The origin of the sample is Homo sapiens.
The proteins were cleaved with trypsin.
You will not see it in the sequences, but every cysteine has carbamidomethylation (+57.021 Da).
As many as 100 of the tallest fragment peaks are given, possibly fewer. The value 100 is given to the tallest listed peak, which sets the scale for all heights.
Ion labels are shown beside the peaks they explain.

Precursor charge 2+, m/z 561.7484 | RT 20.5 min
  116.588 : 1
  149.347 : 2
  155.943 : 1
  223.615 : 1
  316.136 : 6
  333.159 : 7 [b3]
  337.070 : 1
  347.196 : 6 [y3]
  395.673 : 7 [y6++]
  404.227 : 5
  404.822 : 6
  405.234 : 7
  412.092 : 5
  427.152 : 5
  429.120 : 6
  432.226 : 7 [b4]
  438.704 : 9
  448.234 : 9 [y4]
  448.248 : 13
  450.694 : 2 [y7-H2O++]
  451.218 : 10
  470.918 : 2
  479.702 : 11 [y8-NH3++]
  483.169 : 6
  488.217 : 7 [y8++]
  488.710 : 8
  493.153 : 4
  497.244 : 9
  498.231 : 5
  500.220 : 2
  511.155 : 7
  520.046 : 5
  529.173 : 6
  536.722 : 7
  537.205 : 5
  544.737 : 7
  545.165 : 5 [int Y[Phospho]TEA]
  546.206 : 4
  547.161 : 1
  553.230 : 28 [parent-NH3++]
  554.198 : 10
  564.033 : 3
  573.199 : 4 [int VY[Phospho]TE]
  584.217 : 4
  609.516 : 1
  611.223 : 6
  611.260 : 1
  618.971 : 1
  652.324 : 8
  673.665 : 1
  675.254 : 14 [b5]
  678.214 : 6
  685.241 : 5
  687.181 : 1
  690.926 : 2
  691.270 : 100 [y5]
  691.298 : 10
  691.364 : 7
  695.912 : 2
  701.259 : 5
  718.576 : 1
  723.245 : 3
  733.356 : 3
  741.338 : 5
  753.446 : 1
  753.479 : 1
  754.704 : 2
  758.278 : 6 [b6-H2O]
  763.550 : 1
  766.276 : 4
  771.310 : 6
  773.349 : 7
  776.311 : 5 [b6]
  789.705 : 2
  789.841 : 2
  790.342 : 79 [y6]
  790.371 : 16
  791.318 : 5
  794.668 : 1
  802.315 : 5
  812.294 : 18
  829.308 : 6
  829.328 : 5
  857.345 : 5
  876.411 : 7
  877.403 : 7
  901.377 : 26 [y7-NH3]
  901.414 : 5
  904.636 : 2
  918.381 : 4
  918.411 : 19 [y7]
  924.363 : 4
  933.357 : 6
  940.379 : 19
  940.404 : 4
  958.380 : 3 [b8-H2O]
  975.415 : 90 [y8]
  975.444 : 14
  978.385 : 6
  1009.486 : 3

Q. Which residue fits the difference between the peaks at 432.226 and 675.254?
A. The difference is 243.028, which corresponds to tyrosine (Y) with phosphorylation, residue mass 243.030.

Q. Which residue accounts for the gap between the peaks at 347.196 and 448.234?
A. The gap comes to 101.038. The residue that fits is threonine (T), residue mass 101.048.

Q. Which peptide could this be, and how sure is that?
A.
- FGQVY[Phospho]TEAK - 99%

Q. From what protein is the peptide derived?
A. Dolichyl-diphosphooligosaccharide--protein glycosyltransferase subunit STT3A (STT3A, P46977), residues 647 to 655.